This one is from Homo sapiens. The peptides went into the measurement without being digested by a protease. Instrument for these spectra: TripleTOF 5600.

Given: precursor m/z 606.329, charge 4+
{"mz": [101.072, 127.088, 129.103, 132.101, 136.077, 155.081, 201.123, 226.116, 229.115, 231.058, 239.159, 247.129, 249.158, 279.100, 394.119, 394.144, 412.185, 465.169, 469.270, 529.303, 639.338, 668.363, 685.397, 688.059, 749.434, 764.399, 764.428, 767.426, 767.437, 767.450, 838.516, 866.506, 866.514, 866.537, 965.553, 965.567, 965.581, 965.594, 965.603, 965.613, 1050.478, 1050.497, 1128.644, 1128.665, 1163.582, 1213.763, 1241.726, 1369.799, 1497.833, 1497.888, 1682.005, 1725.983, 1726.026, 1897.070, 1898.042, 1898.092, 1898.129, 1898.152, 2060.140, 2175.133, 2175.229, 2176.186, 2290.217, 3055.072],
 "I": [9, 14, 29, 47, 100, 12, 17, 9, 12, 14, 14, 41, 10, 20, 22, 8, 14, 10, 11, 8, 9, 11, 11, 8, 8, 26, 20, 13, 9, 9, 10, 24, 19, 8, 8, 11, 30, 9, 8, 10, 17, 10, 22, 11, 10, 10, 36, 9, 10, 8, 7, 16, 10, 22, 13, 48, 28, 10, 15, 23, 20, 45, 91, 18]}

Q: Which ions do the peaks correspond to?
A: 132.10 = y1; 247.13 = y2; 155.08 = b2; 412.19 = b4; 668.36 = b6; 767.44 = b7; 866.51 = b8; 965.58 = b9; 1128.64 = b10; 1241.73 = b11; 1369.80 = b12; 685.40 = b12++; 1497.89 = b13; 749.43 = b13++; 1725.98 = b15; 1898.09 = b17; 2176.19 = b19; 764.40 = b20+++; 229.12 = y2-H2O; 1163.58 = y10-H2O; 127.09 = a2; 838.52 = a8; 226.12 = int. PQ; 231.06 = int. DD; 279.10 = int. YD; 394.12 = int. YDD; 465.17 = int. AYDD; 101.07 = Imm-Q; 136.08 = Imm-Y

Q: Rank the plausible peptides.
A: GPQEKKVVVYLQKLDTAYDDL 99%

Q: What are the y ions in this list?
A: y1 and y2.

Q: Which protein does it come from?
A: Dipeptidyl peptidase 1 (CTSC, P53634), residues 58 to 78.

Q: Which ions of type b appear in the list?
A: b2, b4, b6, b7, b8, b9, b10, b11, b12, b13, b15, b17, b19 and b20.

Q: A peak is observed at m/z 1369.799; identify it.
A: The peak at m/z 1369.799 belongs to b12, i.e. the first 12 residues (GPQEKKVVVYLQ), charge 1+.